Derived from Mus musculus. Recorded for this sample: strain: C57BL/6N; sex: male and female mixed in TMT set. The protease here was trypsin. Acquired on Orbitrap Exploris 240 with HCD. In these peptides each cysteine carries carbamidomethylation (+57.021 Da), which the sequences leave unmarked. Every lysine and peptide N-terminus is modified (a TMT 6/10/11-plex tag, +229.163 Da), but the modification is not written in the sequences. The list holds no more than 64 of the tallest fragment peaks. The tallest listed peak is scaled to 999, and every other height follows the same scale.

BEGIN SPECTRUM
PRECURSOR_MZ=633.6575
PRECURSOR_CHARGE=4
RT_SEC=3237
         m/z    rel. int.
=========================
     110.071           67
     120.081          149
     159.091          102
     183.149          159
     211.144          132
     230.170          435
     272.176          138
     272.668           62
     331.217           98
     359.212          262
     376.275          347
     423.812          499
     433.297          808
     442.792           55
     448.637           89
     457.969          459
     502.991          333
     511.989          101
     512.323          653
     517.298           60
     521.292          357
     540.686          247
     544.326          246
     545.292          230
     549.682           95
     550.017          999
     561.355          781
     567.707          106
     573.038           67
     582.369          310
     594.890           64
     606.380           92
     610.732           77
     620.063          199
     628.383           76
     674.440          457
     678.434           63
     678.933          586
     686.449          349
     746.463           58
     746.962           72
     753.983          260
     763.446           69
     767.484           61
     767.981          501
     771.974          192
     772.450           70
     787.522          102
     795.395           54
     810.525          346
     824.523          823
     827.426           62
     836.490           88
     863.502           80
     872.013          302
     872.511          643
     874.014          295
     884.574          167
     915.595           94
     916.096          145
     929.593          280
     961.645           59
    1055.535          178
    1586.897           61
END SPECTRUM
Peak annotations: 183.149 internal-LP-CO, 211.144 internal-LP, 230.170 whole tag, 272.668 y3-NH3^2, 376.275 y1, 433.297 y2, 442.792 y6^2, 457.969 b6^3, 512.323 b7^3, 544.326 y3-NH3, 550.017 b8^3, 561.355 y3, 582.369 b9^3, 620.063 b10^3, 674.440 y4, 686.449 b6^2, 767.981 b7^2, 787.522 y5, 824.523 b8^2, 884.574 y6, 929.593 b10^2
Candidate: IKQKGEYLPLLQGK (0.99)
PTMs: only the fixed ones | Chemical formula: C107[13C]16H207N23[15N]4O28 | Error: -0.5 ppm | Share of listed intensity explained: 54% | Cleavages seen: 8 of 13 | Protein match: Ornithine transcarbamylase, mitochondrial (Otc, P11725) | Organism: Mus musculus | Order not shown by the fragments: I1-E6